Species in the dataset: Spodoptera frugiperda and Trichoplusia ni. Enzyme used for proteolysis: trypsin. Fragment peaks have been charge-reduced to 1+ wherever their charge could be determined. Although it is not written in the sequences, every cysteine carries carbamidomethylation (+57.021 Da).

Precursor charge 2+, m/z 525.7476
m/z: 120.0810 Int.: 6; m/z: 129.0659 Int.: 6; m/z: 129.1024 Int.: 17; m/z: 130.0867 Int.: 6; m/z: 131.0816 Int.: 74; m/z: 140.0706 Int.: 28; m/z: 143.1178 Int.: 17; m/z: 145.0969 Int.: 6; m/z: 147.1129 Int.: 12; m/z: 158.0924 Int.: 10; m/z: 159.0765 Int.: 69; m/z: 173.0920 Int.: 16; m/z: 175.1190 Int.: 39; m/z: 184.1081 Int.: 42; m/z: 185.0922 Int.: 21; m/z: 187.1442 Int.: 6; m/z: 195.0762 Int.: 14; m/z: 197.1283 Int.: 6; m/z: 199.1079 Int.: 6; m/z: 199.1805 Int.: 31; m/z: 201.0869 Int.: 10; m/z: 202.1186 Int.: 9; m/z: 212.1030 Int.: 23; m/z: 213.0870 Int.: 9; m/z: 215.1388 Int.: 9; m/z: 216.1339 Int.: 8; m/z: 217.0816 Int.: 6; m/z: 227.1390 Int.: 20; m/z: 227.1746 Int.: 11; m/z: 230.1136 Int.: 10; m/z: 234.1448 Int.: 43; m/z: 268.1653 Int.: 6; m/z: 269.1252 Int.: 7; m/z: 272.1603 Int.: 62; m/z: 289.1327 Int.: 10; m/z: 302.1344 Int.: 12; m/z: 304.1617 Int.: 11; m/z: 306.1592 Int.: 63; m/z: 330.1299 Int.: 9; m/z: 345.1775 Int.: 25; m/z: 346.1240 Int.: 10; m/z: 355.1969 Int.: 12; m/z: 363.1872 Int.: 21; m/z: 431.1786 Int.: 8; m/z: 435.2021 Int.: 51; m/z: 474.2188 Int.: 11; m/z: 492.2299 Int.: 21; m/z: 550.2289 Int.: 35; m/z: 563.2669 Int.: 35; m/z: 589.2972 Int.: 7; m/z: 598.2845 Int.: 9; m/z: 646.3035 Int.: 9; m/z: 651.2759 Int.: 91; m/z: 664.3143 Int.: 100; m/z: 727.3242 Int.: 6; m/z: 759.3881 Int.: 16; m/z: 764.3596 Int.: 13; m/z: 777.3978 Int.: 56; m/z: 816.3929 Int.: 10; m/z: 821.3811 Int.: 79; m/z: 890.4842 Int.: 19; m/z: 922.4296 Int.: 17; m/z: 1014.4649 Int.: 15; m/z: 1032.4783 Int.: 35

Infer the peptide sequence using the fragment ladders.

At charge 2+, a precursor m/z of 525.7476 gives a neutral mass of 1049.481 Da.

y ions read from the C-terminal end; the starting point is water plus a proton (19.018):
y1 175.1190: +156.1012 = R
y2 306.1592: +131.0402 = M
y3 435.2021: +129.0429 = E
y4 550.2289: +115.0268 = D
y5 651.2759: +101.0470 = T
y6 764.3596: +113.0837 = L/I
y7 821.3811: +57.0215 = G
y8 922.4296: +101.0485 = T
Spacing between the final y ion and MH+: 128.06 = Q

Spectrum assigned to QTGLTDEMR (calc. 1049.481 Da). The mass differences alone cannot distinguish L from I.

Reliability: almost certain, 99%
Fragment matches: y1-NH3 (158.0924), y1 (175.1190), a2 (202.1186), b2-H2O (212.1030), b2-NH3 (213.0870), b2 (230.1136), b3-H2O (269.1252), internal-TGL (272.1603), y2-NH3 (289.1327), y2 (306.1592), internal-TDE (346.1240), y3 (435.2021), y4 (550.2289), b6-H2O (598.2845), y5 (651.2759), b7-H2O (727.3242), y6 (764.3596), y7 (821.3811), y8 (922.4296)